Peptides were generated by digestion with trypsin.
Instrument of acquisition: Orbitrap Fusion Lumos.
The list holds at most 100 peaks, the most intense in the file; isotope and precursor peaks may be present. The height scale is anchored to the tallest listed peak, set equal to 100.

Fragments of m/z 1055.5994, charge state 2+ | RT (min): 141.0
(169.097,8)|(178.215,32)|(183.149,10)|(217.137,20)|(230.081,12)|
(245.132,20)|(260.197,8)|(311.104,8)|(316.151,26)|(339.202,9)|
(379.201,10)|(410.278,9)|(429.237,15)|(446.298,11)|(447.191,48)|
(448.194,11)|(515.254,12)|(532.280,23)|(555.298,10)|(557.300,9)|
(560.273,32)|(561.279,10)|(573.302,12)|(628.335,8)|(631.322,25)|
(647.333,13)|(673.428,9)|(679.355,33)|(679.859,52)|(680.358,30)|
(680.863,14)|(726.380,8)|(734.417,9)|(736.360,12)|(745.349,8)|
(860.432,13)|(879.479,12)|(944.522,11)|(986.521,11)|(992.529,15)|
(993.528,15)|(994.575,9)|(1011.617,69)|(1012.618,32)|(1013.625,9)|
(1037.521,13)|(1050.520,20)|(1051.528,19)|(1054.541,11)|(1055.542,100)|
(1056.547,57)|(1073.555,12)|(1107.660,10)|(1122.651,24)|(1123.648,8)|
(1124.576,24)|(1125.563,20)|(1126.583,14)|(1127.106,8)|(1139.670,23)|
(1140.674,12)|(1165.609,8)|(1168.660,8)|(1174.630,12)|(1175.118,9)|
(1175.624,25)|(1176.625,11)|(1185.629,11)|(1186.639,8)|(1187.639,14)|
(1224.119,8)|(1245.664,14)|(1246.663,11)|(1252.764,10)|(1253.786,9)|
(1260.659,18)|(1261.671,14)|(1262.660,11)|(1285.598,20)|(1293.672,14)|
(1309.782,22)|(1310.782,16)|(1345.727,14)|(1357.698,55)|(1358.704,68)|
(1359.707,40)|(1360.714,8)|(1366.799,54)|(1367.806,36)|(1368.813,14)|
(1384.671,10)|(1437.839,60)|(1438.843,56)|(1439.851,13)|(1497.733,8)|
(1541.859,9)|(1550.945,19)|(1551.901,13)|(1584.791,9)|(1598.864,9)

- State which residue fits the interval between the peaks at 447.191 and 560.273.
  For a gap of 113.082, the match is leucine or isoleucine (L/I), with residue mass 113.084.

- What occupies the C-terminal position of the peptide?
  The residue is lysine (K).

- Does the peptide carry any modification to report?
  Modifications to report: none.

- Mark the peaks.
  260.197 [y2] | 446.298 [y4] | 673.428 [y6] | 1011.617 [y9] | 1139.670 [y10] | 1252.764 [y11] | 1309.782 [y12] | 1366.799 [y13] | 1437.839 [y14] | 245.132 [b2] | 447.191 [b4] | 560.273 [b5] | 1122.651 [y10-NH3] | 726.380 [b7-H2O] | 217.137 [a2] | 532.280 [a5] | 316.151 [int ISD] | 339.202 [int IQP] | 429.237 [int ISDL] | 448.194 [b4 M+1] | 561.279 [b5 M+1] | 1012.618 [y9 M+1] | 1013.625 [y9 M+2] | 1123.648 [y10-NH3 M+1] | 1140.674 [y10 M+1] | 1310.782 [y12 M+1] | 1367.806 [y13 M+1] | 1368.813 [y13 M+2] | 1438.843 [y14 M+1] | 1439.851 [y14 M+2]

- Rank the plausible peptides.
  MISDLIAGGIQPLQNLSVLK (confident)